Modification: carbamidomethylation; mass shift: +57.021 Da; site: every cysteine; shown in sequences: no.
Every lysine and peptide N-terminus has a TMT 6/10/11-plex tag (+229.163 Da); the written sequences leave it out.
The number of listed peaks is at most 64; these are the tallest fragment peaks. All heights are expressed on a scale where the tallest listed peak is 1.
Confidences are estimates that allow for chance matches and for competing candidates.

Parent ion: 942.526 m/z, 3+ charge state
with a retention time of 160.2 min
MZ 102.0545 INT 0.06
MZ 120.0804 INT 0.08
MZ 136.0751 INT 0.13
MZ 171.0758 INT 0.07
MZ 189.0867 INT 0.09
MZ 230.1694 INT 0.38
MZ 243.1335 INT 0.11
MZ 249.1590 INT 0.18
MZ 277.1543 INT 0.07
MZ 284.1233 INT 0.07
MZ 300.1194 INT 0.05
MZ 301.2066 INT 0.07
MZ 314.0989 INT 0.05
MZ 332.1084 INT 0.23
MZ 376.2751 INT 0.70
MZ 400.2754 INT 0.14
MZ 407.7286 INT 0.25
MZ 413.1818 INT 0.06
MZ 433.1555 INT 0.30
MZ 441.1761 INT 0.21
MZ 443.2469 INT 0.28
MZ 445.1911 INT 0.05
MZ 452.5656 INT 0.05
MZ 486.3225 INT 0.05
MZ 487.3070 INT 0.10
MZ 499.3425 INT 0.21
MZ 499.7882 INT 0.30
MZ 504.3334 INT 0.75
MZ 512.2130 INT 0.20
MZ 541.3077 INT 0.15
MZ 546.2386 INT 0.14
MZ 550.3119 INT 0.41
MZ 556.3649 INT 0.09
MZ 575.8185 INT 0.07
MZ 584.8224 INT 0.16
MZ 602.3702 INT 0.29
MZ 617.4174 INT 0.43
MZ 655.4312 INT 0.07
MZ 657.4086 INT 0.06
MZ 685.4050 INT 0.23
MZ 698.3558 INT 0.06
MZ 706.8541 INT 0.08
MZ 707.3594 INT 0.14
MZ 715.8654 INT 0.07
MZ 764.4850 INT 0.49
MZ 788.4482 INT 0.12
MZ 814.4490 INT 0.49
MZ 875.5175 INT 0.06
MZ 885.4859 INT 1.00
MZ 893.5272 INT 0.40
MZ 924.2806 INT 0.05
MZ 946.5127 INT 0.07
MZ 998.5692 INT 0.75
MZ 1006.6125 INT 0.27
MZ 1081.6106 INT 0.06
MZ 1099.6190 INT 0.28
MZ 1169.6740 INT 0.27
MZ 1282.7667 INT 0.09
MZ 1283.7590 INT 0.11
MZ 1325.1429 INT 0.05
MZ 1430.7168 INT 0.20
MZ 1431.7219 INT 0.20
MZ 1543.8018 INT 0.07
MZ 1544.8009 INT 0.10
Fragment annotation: {"376.2751": "y1", "504.3334": "y2", "617.4174": "y3", "764.4850": "y4", "893.5272": "y5", "1006.6125": "y6", "1169.6740": "y7", "1282.7667": "y8", "301.2066": "b1", "400.2754": "b2", "499.3425": "b3", "556.3649": "b4", "685.4050": "b5", "814.4490": "b6", "885.4859": "b7", "998.5692": "b8", "1099.6190": "b9", "1430.7168": "b12", "1543.8018": "b13", "486.3225": "y2-H2O", "487.3070": "y2-NH3", "875.5175": "y5-H2O", "1081.6106": "b9-H2O", "657.4086": "a5", "171.0758": "int(TS-H2O)", "189.0867": "int(TS)", "243.1335": "int(LE)", "249.1590": "int(LY-CO)", "277.1543": "int(LY)", "314.0989": "int(SED-H2O)", "332.1084": "int(SED)", "433.1555": "int(TSED)", "445.1911": "int(SEDL)", "102.0545": "imm. E", "120.0804": "imm. F", "136.0751": "imm. Y", "230.1694": "tag ion", "1283.7590": "y8 M+1", "1431.7219": "b12 M+1", "1544.8009": "b13 M+1"}
Best candidate: AVVGEEALTSEDLLYLEFLQK - 0.99
Elemental formula: C124[13C]8H211N25[15N]2O40
Calculated mass: 2824.5516 Da
Matched intensity: 74%
Bonds covered: 18 of 20
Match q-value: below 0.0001
Species: Felis catus
Measured neutral mass: 2824.556 Da
Residues whose order the peaks leave open: S10-D12

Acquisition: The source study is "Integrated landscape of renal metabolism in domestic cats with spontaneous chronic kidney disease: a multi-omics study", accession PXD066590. The sample comes from Felis catus. Sample details: material: kidney cortex. Proteins were cut into peptides with trypsin. What were the spectra measured on? Orbitrap Fusion Lumos.